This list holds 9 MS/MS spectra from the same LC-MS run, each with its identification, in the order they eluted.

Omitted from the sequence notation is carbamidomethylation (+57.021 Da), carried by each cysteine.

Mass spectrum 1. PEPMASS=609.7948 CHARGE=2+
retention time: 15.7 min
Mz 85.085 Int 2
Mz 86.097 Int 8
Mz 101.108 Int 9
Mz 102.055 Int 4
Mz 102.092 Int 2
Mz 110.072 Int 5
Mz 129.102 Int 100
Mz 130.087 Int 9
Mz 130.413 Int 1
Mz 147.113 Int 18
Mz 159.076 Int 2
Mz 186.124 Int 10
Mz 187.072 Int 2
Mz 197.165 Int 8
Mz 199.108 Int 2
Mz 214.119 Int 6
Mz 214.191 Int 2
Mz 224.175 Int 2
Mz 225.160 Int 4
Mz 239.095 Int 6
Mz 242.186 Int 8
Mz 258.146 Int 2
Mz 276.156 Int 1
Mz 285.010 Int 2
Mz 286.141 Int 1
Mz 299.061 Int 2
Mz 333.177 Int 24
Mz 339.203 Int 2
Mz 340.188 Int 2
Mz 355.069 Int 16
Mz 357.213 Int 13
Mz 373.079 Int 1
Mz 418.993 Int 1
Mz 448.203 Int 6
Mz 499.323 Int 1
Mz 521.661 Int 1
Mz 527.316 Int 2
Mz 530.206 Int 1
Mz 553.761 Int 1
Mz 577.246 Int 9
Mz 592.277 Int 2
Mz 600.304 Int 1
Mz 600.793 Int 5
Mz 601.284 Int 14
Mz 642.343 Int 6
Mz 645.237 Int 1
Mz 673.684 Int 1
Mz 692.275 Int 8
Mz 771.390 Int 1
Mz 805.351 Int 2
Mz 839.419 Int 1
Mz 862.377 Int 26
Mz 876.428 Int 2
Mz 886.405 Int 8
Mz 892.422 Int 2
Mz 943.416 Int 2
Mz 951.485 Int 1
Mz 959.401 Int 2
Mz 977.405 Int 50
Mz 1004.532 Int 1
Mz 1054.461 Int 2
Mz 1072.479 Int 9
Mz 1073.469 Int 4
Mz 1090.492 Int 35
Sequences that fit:
1. KLDGLDEDGEK: 0.99
Protein's organism: Homo sapiens
Precursor neutral mass: 1217.575 Da
Peak labels: 147.113 = y1, 276.156 = y2, 333.177 = y3, 448.203 = y4, 577.246 = y5, 692.275 = y6, 805.351 = y7, 862.377 = y8, 977.405 = y9, 1090.492 = y10, 242.186 = b2, 357.213 = b3, 527.316 = b5, 642.343 = b6, 771.390 = b7, 886.405 = b8, 1072.479 = b10, 129.102 = y1-H2O, 130.087 = y1-NH3, 258.146 = y2-H2O, 959.401 = y9-H2O, 1073.469 = y10-NH3, 224.175 = b2-H2O, 225.160 = b2-NH3, 339.203 = b3-H2O, 340.188 = b3-NH3, 1054.461 = b10-H2O, 101.108 = a1, 214.191 = a2, 499.323 = a5, 600.793 = precursor-H2O++, 601.284 = precursor-NH3++, 159.076 = internal GE-CO, 187.072 = internal GE, 286.141 = internal LDG, 86.097 = L/I immonium, 102.055 = E immonium

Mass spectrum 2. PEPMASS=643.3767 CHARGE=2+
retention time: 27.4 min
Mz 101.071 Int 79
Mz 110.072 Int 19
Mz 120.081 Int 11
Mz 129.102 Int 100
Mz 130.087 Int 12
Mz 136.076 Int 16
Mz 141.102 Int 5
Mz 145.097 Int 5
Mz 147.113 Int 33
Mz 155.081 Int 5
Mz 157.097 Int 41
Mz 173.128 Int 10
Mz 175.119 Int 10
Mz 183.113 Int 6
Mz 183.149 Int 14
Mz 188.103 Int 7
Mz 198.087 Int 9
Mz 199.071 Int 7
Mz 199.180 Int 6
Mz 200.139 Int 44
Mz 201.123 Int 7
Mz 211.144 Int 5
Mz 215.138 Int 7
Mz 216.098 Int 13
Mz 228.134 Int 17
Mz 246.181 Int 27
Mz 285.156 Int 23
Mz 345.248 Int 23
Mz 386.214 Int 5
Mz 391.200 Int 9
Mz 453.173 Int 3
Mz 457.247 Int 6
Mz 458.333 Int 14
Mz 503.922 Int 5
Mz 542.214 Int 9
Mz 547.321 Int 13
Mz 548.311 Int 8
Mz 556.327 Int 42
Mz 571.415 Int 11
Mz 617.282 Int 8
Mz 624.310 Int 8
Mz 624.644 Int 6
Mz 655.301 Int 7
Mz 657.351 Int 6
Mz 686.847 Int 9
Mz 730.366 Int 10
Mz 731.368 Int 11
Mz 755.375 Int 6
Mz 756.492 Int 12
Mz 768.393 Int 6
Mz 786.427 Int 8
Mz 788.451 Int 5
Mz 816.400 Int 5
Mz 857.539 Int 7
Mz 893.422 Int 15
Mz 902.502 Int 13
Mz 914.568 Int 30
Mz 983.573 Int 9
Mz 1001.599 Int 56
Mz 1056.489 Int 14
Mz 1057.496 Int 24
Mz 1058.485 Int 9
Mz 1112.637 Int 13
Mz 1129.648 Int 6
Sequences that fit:
1. GVQSGTNALLVVK: 0.99
Protein's organism: Homo sapiens
Precursor neutral mass: 1284.739 Da
Peak labels: 147.113 = y1, 246.181 = y2, 345.248 = y3, 458.333 = y4, 571.415 = y5, 756.492 = y7, 857.539 = y8, 914.568 = y9, 1001.599 = y10, 1129.648 = y11, 157.097 = b2, 285.156 = b3, 130.087 = y1-NH3, 983.573 = y10-H2O, 1112.637 = y11-NH3, 556.327 = y11-H2O++, 129.102 = a2, 188.103 = internal QS-CO, 198.087 = internal QS-H2O, 216.098 = internal QS, 101.071 = Q immonium
Further peaks fit a co-eluting peptide: NIYYLCAPNR (2+, m/z 642.31): 175.119 = y1, 228.134 = b2, 386.214 = y3, 617.282 = y5, 730.366 = y6, 893.422 = y7, 1056.489 = y8

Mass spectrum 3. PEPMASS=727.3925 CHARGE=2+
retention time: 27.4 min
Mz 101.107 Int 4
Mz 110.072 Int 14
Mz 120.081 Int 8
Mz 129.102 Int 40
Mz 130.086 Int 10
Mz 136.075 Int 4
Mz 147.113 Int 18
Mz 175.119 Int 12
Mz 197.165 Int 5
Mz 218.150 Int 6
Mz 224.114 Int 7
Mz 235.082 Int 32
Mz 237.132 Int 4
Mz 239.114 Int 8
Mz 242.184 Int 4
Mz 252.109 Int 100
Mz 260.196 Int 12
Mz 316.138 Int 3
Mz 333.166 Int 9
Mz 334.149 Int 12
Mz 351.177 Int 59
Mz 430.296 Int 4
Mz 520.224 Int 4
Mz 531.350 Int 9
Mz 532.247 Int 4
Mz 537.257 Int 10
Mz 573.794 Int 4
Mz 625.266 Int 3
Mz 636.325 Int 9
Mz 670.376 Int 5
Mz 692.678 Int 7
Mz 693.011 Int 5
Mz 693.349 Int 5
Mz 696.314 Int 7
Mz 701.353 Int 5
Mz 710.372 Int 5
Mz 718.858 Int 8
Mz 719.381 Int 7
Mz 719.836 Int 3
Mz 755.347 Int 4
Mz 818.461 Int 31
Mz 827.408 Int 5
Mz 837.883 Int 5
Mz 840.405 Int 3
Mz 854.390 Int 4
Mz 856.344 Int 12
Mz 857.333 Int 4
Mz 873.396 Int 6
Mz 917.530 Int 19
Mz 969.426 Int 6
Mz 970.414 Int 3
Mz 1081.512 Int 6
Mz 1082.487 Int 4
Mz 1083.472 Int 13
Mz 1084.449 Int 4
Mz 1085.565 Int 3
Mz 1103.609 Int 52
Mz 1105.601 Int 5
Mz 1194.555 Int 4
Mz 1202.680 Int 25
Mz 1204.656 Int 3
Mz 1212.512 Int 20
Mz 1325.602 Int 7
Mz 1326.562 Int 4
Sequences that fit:
1. NHVWVGTETGILK: 0.99
Protein's organism: Homo sapiens
Precursor neutral mass: 1452.770 Da
Peak labels: 147.113 = y1, 260.196 = y2, 531.350 = y5, 818.461 = y8, 917.530 = y9, 1103.609 = y10, 1202.680 = y11, 670.376 = y12++, 252.109 = b2, 351.177 = b3, 537.257 = b4, 636.325 = b5, 693.349 = b6, 1081.512 = b10, 129.102 = y1-H2O, 130.086 = y1-NH3, 242.184 = y2-H2O, 235.082 = b2-NH3, 333.166 = b3-H2O, 334.149 = b3-NH3, 532.247 = b10-H2O++, 224.114 = a2, 237.132 = internal HV, 101.107 = K immonium, 110.072 = H immonium

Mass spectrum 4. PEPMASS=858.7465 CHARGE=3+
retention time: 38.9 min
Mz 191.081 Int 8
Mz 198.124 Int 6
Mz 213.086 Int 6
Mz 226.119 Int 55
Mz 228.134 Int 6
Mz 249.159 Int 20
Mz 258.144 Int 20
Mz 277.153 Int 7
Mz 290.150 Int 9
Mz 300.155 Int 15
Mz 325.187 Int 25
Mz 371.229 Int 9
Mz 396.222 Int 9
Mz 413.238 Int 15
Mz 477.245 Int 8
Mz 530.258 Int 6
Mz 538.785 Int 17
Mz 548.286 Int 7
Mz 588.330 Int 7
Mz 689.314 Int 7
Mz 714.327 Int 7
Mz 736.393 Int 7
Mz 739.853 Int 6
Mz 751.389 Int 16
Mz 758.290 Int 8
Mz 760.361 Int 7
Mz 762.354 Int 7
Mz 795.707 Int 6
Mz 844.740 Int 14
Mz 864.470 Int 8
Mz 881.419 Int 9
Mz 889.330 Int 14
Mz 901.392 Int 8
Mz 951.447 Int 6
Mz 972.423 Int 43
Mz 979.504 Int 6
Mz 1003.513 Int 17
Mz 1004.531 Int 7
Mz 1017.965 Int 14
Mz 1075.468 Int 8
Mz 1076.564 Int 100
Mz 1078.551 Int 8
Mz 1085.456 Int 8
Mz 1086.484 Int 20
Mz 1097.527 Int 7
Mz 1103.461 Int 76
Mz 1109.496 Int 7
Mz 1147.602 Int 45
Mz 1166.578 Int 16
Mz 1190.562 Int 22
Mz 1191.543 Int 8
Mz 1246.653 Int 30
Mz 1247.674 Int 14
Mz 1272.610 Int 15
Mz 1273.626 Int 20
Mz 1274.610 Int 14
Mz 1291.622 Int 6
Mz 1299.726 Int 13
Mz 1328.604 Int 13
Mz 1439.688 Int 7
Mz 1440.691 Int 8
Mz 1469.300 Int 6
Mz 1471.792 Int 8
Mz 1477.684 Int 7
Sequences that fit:
1. TLPHEYCAMPQVAPDLYAELQK: 0.90
Protein's organism: Homo sapiens
Precursor neutral mass: 2573.218 Da
Peak labels: 588.330 = y5, 751.389 = y6, 864.470 = y7, 979.504 = y8, 1076.564 = y9, 538.785 = y9++, 1147.602 = y10, 1246.653 = y11, 1471.792 = y13, 736.393 = y13++, 901.392 = b7, 972.423 = b8, 1103.461 = b9, 714.327 = b12++, 258.144 = y2-NH3, 371.229 = y3-NH3, 1085.456 = b9-H2O, 1075.468 = a9, 198.124 = internal PQ-CO, 213.086 = internal PD, 226.119 = internal PQ, 228.134 = internal QV, 249.159 = internal LY-CO, 277.153 = internal LY, 325.187 = internal PQV, 396.222 = internal PQVA, 477.245 = internal LPHE, 689.314 = internal PDLYAE, 758.290 = internal PHEYCA

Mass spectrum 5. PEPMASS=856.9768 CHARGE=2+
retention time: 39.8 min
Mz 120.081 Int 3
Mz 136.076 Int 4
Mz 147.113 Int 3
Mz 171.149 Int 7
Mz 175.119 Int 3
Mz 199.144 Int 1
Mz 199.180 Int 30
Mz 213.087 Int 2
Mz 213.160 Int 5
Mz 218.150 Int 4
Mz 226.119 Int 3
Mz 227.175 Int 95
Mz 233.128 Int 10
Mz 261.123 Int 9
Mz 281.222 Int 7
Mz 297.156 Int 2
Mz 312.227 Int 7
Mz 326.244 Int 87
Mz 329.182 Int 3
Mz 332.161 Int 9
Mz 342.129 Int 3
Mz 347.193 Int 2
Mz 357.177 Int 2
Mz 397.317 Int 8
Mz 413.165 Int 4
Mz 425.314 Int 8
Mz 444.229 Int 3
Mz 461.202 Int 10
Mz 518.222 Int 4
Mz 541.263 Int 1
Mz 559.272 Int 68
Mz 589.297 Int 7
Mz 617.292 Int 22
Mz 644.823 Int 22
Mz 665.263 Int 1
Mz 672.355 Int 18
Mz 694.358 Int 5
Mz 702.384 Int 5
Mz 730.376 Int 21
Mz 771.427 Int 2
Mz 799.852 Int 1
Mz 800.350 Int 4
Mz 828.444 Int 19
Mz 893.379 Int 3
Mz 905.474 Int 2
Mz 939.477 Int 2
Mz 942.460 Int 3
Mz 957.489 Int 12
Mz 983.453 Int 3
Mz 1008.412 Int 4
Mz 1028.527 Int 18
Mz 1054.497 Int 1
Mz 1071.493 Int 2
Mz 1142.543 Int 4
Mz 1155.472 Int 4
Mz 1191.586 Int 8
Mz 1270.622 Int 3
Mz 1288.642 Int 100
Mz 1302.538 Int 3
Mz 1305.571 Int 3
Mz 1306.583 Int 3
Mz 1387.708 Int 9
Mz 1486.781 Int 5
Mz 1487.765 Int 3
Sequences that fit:
1. LIVVPYAEGVIPDEAK: 0.99
Protein's organism: Homo sapiens
Precursor neutral mass: 1711.939 Da
Peak labels: 147.113 = y1, 218.150 = y2, 347.193 = y3, 559.272 = y5, 672.355 = y6, 771.427 = y7, 828.444 = y8, 957.489 = y9, 1028.527 = y10, 1191.586 = y11, 1288.642 = y12, 644.823 = y12++, 1387.708 = y13, 694.358 = y13++, 1486.781 = y14, 227.175 = b2, 326.244 = b3, 425.314 = b4, 329.182 = y3-H2O, 541.263 = y5-H2O, 939.477 = y9-H2O, 1270.622 = y12-H2O, 199.180 = a2, 397.317 = a4, 171.149 = internal VV-CO, 199.144 = internal VV, 213.087 = internal PD, 213.160 = internal IV, 233.128 = internal PY-CO, 261.123 = internal PY, 312.227 = internal IVV, 332.161 = internal PYA, 342.129 = internal PDE, 357.177 = internal AEGV, 413.165 = internal PDEA, 461.202 = internal PYAE, 518.222 = internal PYAEG, 617.292 = internal PYAEGV, 136.076 = Y immonium

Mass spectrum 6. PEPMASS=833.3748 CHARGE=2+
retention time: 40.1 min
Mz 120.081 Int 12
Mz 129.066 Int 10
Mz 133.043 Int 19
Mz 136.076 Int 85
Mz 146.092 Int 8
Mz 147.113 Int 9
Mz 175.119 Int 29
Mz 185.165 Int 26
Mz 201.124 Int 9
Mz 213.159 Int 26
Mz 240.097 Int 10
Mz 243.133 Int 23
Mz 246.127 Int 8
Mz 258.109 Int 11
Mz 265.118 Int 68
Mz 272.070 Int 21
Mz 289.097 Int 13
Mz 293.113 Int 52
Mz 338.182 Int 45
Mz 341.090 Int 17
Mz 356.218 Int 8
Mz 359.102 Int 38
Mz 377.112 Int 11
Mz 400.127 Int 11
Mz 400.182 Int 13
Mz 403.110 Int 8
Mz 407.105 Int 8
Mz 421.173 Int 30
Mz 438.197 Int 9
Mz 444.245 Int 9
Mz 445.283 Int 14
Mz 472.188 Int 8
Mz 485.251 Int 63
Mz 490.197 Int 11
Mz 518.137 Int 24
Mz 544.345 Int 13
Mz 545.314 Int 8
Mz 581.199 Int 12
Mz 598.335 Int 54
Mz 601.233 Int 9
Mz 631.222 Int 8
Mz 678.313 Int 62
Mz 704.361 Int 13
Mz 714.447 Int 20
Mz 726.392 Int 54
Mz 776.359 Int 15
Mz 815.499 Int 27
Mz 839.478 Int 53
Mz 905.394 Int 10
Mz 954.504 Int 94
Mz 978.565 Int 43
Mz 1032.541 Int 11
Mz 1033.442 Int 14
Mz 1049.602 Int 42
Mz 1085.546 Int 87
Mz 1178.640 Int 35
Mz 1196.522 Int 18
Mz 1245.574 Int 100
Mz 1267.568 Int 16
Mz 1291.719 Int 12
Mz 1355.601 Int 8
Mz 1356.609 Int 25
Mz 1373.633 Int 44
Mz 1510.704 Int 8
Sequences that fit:
1. YEQCMDLQLFYR: 0.99
Protein's organism: Homo sapiens
Precursor neutral mass: 1664.735 Da
Peak labels: 175.119 = y1, 338.182 = y2, 485.251 = y3, 598.335 = y4, 726.392 = y5, 839.478 = y6, 954.504 = y7, 1085.546 = y8, 1245.574 = y9, 1373.633 = y10, 293.113 = b2, 421.173 = b3, 581.199 = b4, 1356.609 = y10-NH3, 678.313 = y10-H2O++, 265.118 = a2, 240.097 = internal EQ-H2O, 258.109 = internal EQ, 289.097 = internal QC, 407.105 = internal CMD, 120.081 = F immonium, 133.043 = C(cam) immonium, 136.076 = Y immonium

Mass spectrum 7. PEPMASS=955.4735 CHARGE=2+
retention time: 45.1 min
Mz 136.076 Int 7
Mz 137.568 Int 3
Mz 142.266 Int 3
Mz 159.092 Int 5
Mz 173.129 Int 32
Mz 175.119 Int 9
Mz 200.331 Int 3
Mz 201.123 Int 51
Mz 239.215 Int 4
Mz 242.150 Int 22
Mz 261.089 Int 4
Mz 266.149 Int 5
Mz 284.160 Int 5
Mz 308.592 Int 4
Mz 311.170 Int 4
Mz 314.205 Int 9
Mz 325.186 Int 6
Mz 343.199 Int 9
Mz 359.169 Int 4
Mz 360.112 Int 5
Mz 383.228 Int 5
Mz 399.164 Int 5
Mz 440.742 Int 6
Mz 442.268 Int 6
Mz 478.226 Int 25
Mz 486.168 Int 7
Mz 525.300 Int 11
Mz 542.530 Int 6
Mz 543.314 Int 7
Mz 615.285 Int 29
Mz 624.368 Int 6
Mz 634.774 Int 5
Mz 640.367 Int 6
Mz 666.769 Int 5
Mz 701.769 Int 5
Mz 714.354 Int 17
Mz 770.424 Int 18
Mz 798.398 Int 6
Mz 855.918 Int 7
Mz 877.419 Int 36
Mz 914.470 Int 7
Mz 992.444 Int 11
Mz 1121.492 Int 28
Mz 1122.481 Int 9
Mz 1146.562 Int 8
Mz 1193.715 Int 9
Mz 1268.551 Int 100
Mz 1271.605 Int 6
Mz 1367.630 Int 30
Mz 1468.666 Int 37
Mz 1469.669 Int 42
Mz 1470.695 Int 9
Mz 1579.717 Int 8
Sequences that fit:
1. TVLQTVFEDYVHSSER: 0.90
Protein's organism: Homo sapiens
Precursor neutral mass: 1908.932 Da
Peak labels: 175.119 = y1, 478.226 = y4, 615.285 = y5, 714.354 = y6, 877.419 = y7, 992.444 = y8, 1121.492 = y9, 1268.551 = y10, 634.774 = y10++, 1367.630 = y11, 1468.666 = y12, 201.123 = b2, 314.205 = b3, 442.268 = b4, 543.314 = b5, 1579.717 = y13-NH3, 525.300 = b5-H2O, 624.368 = b6-H2O, 173.129 = a2, 242.150 = internal LQ, 325.186 = internal LQT-H2O, 343.199 = internal LQT, 136.076 = Y immonium, 1469.669 = y12 isotope

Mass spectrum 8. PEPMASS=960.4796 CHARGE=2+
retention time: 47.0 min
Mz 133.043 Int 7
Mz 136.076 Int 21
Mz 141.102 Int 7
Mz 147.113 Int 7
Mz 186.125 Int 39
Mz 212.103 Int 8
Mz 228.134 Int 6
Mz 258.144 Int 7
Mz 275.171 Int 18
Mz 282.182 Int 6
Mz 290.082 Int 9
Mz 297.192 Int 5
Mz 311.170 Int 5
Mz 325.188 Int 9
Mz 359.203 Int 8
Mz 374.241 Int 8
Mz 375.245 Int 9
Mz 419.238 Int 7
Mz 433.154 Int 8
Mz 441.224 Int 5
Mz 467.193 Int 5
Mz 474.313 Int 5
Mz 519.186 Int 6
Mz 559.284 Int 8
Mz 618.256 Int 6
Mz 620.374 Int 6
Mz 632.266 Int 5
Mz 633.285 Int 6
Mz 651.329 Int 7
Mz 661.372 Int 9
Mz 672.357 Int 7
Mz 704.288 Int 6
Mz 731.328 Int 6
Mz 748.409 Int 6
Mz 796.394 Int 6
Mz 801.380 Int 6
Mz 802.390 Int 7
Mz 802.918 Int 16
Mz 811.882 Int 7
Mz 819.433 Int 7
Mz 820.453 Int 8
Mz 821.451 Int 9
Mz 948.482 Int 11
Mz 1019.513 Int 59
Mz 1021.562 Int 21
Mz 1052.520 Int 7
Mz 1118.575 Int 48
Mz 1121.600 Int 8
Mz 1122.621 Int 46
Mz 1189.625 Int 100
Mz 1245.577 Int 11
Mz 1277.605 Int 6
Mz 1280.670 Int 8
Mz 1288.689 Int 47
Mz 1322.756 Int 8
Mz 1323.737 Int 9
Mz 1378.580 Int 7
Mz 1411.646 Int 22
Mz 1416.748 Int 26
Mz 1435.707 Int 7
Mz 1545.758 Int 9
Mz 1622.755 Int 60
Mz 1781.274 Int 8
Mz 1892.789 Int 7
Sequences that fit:
1. LTCEGAVAVAEFIAESPR: 0.99
Protein's organism: Homo sapiens
Precursor neutral mass: 1918.945 Da
Peak labels: 359.203 = y3, 559.284 = y5, 672.357 = y6, 819.433 = y7, 948.482 = y8, 1019.513 = y9, 1118.575 = y10, 1189.625 = y11, 1288.689 = y12, 1416.748 = y14, 632.266 = b6, 731.328 = b7, 802.390 = b8, 228.134 = internal GAV, 133.043 = C(cam) immonium

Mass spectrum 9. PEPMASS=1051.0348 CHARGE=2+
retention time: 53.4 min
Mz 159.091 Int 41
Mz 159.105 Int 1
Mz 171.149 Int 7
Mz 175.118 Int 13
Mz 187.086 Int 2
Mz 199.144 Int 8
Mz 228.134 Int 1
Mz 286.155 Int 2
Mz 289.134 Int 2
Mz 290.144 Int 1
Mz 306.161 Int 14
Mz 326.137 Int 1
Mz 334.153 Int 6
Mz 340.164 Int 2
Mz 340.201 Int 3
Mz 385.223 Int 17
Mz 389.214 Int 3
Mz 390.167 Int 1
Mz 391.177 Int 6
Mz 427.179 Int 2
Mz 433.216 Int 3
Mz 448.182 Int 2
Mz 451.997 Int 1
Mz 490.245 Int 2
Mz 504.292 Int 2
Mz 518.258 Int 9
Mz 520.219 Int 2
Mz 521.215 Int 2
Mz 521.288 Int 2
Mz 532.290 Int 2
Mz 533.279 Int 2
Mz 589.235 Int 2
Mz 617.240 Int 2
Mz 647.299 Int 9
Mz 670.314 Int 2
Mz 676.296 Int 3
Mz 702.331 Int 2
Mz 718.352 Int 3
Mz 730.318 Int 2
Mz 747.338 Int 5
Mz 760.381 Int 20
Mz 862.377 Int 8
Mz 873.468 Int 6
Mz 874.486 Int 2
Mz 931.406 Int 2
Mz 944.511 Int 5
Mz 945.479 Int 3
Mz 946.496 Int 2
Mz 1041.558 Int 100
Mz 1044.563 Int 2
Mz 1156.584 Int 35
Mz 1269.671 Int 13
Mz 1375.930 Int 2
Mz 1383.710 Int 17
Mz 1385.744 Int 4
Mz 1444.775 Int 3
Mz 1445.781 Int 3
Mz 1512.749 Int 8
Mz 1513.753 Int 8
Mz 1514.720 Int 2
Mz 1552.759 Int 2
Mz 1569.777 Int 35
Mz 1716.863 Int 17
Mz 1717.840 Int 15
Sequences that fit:
1. VVWFGENLDPAILEEVDR: 0.99
Protein's organism: Homo sapiens
Precursor neutral mass: 2100.055 Da
Peak labels: 175.118 = y1, 290.144 = y2, 389.214 = y3, 518.258 = y4, 647.299 = y5, 760.381 = y6, 873.468 = y7, 944.511 = y8, 1041.558 = y9, 521.288 = y9++, 1156.584 = y10, 1269.671 = y11, 1383.710 = y12, 1512.749 = y13, 1569.777 = y14, 1716.863 = y15, 199.144 = b2, 385.223 = b3, 532.290 = b4, 718.352 = b6, 945.479 = b8, 1552.759 = y14-NH3, 171.149 = a2, 228.134 = internal NL, 286.155 = internal VW, 306.161 = internal WF-CO, 334.153 = internal WF, 391.177 = internal WFG, 448.182 = internal FGEN, 490.245 = internal VWFG, 520.219 = internal WFGE, 159.091 = W immonium, 1513.753 = y13 isotope

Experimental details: Sample: Homo sapiens. Sample conditions: run type: fraction series; strain: Hep3B; material: cells; health: hepatocellular carcinoma; method: Q Exactive, data-dependent LC-MS/MS; fraction: fraction 8. Fragmentation was carried out by HCD.